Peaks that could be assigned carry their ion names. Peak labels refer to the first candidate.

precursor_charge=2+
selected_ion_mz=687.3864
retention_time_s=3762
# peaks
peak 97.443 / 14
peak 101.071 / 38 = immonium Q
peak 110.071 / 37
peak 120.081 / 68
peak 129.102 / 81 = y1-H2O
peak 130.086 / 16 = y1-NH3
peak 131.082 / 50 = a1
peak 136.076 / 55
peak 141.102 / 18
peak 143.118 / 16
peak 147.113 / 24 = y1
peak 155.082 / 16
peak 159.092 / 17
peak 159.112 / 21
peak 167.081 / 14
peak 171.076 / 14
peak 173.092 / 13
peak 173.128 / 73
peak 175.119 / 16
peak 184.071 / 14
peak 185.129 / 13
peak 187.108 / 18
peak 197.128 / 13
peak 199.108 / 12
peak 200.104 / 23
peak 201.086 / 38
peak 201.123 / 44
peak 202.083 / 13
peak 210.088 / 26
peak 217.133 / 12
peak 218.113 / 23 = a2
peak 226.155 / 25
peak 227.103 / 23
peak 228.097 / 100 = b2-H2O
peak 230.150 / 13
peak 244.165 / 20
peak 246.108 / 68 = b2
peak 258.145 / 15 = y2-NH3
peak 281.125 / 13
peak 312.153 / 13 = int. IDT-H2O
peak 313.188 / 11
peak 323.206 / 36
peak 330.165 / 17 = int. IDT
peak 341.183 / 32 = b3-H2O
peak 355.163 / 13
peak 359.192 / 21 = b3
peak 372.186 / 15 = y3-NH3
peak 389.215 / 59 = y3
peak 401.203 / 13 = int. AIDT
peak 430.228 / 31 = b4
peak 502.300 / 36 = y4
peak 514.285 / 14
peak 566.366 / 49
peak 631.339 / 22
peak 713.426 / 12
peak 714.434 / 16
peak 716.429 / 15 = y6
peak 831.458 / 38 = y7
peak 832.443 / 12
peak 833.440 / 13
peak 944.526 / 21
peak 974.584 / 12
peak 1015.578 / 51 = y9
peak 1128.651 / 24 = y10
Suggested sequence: (+57.02)-TSIAIDTIINQK - weak
Observed mass: 1372.758 Da

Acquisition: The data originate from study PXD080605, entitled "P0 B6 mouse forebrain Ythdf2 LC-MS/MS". The sample under study is from Mus musculus. The sample: strain: C57BL/6; material: forebrain; time: postnatal day 0; genotype: Mettl14 conditional knockout (Nestin-Cre); treatment: Ythdf2 antibody pull-down; extract: co-immunoprecipitation, in-gel digest. Proteins were cut into peptides with trypsin. Instrument and fragmentation method: Q Exactive Plus, HCD.